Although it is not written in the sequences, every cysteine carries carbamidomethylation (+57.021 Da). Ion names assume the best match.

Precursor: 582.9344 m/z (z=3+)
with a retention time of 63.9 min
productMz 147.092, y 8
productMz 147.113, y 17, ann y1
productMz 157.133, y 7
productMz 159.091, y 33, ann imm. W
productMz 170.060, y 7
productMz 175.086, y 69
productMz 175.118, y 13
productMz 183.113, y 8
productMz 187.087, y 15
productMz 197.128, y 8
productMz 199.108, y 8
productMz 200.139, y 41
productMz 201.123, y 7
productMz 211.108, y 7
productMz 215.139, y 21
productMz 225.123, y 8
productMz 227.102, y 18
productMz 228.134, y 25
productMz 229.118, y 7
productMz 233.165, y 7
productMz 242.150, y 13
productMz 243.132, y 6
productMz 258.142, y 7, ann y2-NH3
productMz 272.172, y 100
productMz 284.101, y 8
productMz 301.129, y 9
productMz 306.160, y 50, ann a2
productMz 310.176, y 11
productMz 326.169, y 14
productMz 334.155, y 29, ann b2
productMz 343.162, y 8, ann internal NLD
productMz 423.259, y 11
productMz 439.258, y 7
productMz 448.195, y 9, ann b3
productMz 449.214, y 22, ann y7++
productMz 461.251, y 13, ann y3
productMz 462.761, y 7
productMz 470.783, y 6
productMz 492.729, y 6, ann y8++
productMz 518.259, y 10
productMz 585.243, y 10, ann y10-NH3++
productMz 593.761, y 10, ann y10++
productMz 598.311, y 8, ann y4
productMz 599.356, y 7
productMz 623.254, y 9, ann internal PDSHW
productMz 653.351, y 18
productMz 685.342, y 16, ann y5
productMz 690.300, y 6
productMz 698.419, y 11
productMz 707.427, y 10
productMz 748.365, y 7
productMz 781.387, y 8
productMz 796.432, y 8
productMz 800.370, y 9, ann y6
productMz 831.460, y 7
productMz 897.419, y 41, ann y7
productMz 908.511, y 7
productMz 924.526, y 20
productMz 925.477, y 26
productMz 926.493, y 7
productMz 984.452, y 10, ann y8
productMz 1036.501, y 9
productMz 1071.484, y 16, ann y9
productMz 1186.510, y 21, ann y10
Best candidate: FWNLDSSPDSHWQK (prob. 99%)
Elemental formula: C80H107N21O24
Monoisotopic mass: 1745.7798 Da
Precursor mass error: +0.9 ppm
Intensity explained: 35%
Protein: WD repeat-containing protein 62 (WDR62, O43379)
Species: Homo sapiens
Stretches of unproven order: F1-W2, W12-Q13

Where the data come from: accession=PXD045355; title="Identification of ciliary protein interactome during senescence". Origin (species): Homo sapiens. The sample: strain: RPTEC/TERT1; material: renal proximal tubular epithelial cells; genotype: APEX2 only; extract: streptavidin enrichment of biotinylated proteins. For digestion, trypsin was used. Instrument: Q Exactive.